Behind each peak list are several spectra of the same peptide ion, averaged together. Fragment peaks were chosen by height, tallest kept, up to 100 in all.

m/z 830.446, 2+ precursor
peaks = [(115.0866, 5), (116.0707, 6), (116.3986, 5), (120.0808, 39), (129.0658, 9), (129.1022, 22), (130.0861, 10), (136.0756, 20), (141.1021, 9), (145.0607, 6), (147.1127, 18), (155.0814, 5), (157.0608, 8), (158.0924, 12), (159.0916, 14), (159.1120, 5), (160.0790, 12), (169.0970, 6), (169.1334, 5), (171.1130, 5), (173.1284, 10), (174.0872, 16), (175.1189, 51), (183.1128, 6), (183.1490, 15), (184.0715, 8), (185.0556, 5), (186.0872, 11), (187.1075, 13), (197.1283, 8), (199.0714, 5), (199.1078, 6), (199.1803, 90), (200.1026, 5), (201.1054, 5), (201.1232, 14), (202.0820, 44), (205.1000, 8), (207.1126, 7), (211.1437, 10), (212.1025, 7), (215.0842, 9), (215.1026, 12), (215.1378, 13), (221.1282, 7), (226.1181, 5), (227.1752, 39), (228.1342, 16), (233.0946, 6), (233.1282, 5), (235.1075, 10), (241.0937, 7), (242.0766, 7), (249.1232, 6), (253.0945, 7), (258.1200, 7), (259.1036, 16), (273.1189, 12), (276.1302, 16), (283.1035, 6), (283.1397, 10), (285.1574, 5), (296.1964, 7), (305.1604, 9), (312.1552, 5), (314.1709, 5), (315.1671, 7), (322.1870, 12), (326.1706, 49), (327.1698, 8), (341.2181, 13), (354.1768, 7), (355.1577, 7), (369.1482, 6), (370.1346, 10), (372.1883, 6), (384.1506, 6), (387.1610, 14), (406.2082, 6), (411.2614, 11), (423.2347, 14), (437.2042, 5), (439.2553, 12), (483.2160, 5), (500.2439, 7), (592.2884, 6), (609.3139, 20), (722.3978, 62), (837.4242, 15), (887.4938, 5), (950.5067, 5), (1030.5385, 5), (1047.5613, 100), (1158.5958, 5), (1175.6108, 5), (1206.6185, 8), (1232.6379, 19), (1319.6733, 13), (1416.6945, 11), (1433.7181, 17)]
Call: IINSGQPLDIWTFR (prob. 0.99)
Modified residues: none | Chemical formula: C77H118N20O21 | Theoretical neutral mass: 1658.8780 Da | Matched intensity: 66% | Cleavages seen: 12 of 13 | Residues the ladder does not order: none
Fragment matches:
m/z 120.0808: Imm-F
m/z 145.0607: internal-SG
m/z 158.0924: y1-NH3
m/z 159.0916: Imm-W
m/z 174.0872: internal-NS-CO
m/z 175.1189: y1
m/z 183.1490: internal-PL-CO
m/z 184.0715: internal-NS-H2O
m/z 186.0872: internal-GQ
m/z 199.1803: a2
m/z 202.0820: internal-NS
m/z 211.1437: internal-PL
m/z 221.1282: internal-TF-CO
m/z 226.1181: internal-QP
m/z 227.1752: b2
m/z 228.1342: internal-IN
m/z 241.0937: internal-NSG-H2O
m/z 249.1232: internal-TF
m/z 259.1036: internal-NSG
m/z 273.1189: internal-SGQ
m/z 283.1397: internal-GQP
m/z 305.1604: y2-NH3
m/z 315.1671: internal-INS
m/z 322.1870: y2
m/z 326.1706: internal-PLD
m/z 327.1698: internal-PLD isotope
m/z 341.2181: b3
m/z 372.1883: internal-INSG
m/z 387.1610: internal-NSGQ
m/z 406.2082: y3-NH3
m/z 423.2347: y3
m/z 439.2553: internal-PLDI
m/z 592.2884: y4-NH3
m/z 609.3139: y4
m/z 722.3978: y5
m/z 837.4242: y6
m/z 950.5067: y7
m/z 1030.5385: y8-NH3
m/z 1047.5613: y8
m/z 1158.5958: y9-NH3
m/z 1175.6108: y9
m/z 1232.6379: y10
m/z 1319.6733: y11
m/z 1416.6945: y12-NH3
m/z 1433.7181: y12

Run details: Species of origin: Escherichia coli. Fragmentation = HCD.